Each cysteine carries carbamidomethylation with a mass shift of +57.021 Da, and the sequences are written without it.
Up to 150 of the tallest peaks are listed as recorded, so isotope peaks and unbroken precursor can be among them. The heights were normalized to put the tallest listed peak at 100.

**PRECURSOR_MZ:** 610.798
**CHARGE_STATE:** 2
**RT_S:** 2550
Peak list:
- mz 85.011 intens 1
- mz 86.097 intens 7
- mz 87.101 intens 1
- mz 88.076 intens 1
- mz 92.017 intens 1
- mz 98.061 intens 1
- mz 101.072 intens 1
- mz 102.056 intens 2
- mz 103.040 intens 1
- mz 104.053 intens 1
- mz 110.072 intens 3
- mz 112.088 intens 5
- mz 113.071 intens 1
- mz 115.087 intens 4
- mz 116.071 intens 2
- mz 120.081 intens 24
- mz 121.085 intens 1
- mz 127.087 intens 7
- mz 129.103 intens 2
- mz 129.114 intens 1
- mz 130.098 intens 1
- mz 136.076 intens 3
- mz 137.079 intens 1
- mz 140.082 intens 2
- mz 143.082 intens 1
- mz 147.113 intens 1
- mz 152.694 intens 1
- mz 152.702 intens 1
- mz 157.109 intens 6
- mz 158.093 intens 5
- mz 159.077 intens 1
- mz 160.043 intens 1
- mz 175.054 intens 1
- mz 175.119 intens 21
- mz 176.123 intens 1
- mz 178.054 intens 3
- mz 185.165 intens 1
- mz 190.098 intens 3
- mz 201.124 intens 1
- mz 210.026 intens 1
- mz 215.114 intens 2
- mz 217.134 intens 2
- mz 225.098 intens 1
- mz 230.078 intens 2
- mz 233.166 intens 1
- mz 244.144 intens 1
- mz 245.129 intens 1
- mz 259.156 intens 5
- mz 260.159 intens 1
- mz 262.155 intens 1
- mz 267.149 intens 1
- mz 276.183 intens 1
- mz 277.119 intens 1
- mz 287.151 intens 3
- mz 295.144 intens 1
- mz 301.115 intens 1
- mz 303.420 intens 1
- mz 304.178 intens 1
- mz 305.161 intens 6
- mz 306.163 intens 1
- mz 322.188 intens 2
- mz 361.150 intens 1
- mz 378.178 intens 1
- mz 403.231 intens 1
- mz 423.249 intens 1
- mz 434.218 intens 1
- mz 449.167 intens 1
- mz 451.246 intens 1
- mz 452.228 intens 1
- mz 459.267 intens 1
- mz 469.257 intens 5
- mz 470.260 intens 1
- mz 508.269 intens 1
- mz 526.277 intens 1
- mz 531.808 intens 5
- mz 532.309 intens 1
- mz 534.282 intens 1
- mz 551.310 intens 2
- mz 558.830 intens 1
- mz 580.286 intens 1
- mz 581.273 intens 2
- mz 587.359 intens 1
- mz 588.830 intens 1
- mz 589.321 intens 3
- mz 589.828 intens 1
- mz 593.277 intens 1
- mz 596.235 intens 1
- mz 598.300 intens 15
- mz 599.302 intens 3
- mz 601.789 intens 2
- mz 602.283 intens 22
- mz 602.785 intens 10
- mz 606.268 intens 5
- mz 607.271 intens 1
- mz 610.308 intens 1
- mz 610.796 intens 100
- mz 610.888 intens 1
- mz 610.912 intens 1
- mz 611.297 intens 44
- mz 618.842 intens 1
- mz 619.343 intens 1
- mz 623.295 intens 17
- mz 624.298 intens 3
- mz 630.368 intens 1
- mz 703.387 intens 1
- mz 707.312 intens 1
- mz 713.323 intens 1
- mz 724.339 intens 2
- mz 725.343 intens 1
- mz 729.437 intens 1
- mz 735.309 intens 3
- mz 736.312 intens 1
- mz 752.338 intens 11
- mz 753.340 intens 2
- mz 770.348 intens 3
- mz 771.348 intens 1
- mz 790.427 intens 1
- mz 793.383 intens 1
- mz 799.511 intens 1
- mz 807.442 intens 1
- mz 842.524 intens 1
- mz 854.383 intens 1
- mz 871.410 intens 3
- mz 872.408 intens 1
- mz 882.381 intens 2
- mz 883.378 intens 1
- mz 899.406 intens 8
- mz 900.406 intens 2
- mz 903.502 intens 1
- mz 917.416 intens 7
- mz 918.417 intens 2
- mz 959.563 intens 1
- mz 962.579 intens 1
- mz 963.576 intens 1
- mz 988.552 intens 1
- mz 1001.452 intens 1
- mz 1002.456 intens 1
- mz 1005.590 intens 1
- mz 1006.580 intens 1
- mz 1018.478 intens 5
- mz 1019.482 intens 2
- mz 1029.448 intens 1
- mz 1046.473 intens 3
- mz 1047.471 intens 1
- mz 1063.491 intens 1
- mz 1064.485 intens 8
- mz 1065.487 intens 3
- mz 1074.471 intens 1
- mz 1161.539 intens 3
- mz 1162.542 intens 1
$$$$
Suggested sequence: RFFGDEFFR
How sure: confident
Other possibilities: -
Modified residues: none
Calculated monoisotopic mass: 1219.5774 Da
Explained intensity: 78%
Bond coverage: 8 of 8
From protein: Protease DegQ (degQ, A0A0S4KXK0)
Measured neutral mass: 1219.581 Da
Fragment ions:
ion	m/z
prec 2+	610.796
prec 2+ M+1	611.297
immonium F	120.081
prec-NH3 2+	602.283
y1	175.119
b5	623.295
y4	598.300
b6	752.338
prec-NH3 2+ M+1	602.785
b7	899.406
y8	1064.485
y7	917.416
y1-H2O	157.109
y2-NH3	305.161
a8	1018.478
y3	469.257
y1-NH3	158.093
immonium R-NH3	112.088
b5-NH3	606.268
b5 M+1	624.298
y4 M+1	599.302
a7	871.410
y8 M+1	1065.487
b2-NH3	287.151
y6	770.348
b6-NH3	735.309
b8	1046.473
b6 M+1	753.340
b7 M+1	900.406
b7-NH3	882.381
y4-NH3	581.273
y7 M+1	918.417
a8 M+1	1019.482
a6	724.339
prec-H2O 2+	601.789
immonium E	102.056
y2	322.188
immonium F M+1	121.085
int. FF-CO	267.149
b8 M+1	1047.471
y4-H2O	580.286
y3-NH3	452.228
b2	304.178
a2	276.183
b4	508.269
b3	451.246
b8-NH3	1029.448
y1 M+1	176.123
int. FF	295.144
y3 M+1	470.260
b5-NH3 M+1	607.271
a7 M+1	872.408
b3-NH3	434.218
b7-NH3 M+1	883.378
y5	713.323
y6 M+1	771.348
int. FGDE	449.167
a6 M+1	725.343
b6-NH3 M+1	736.312
a3	423.249
y2-NH3 M+1	306.163
a1	129.114
int. EF	277.119

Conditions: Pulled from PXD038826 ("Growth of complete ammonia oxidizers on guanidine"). The sample material stems from Candidatus Nitrospira inopinata. The digestion used trypsin. Fragmentation by HCD; spectra measured on Q Exactive HF.